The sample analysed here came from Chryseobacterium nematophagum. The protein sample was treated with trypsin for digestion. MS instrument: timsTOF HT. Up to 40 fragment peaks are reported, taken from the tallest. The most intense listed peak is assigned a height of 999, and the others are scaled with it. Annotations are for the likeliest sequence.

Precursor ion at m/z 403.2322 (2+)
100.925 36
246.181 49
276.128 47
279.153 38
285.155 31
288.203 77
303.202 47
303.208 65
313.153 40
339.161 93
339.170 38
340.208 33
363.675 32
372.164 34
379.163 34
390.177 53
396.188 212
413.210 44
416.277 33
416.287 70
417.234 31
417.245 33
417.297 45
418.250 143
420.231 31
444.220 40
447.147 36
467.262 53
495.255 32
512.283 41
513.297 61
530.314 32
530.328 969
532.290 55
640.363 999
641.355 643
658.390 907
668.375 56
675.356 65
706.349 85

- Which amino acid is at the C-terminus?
  Lysine, written K.

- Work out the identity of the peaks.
  y2 +VK 246.18
y3 +G 303.20
y4 +L 416.29
y5 +N 530.33
y6 +Q 658.39
b3 +FQN 390.18
y5-NH3 513.30
y6-NH3 641.36
b3-H2O 372.16
internal NLG 285.16

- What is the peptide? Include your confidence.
  FQNLGVK
ID confidence: high

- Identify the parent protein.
  T9SS C-terminal target domain-containing protein (D1632_10965, A0A3M7LF37), residues 46 to 52 (other genes whose proteins hold it: 1).

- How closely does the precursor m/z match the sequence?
  A theoretical m/z of 403.2320 puts the error at +0.6 ppm.

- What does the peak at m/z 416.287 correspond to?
  At m/z 416.287 the ion is y4, which denotes the last 4 residues (LGVK), charge 1+.

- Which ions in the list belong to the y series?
  y2, y3, y4, y5 and y6.